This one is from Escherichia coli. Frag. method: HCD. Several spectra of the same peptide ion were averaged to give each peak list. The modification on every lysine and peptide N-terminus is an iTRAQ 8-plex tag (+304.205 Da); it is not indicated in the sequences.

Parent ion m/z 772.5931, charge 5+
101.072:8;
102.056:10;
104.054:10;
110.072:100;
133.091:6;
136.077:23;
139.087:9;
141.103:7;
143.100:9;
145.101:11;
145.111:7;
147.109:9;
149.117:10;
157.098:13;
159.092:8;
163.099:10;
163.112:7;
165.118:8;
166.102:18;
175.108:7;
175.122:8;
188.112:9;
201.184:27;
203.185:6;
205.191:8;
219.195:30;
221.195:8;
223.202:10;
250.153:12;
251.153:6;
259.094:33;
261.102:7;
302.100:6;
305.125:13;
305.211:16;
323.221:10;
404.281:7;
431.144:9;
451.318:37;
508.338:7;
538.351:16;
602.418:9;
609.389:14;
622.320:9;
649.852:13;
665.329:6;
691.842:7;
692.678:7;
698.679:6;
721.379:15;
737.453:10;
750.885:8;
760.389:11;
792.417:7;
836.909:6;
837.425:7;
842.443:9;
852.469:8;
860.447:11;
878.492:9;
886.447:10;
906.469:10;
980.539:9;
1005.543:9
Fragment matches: y1 +K at 451.318, y2 +S at 538.351, y3 +A at 609.389, y5 +GA at 737.453, y6 +D at 852.469, y7 +Q at 980.539, b3 +MEG at 622.320, b4 +V at 721.379, b5 +A at 792.417, b6 +N at 906.469, b7 +V at 1005.543, b13++ at 842.443, b17+++ at 698.679, Q immonium at 101.072, E immonium at 102.056, M immonium at 104.054, H immonium at 110.072, cleaved tag at 305.211
Candidate: MEGVANVHLDALEHGDTIAFMHSVQDGAASK (very likely, 90%)
Modifications: only the fixed ones; Elemental formula: C152[13C]14H264N46[15N]2O53S2; Monoisotopic mass: 3857.9290 Da; Order taken from the database: M1-G3, H8-E13, H14-T17, I18-V24, G27-A28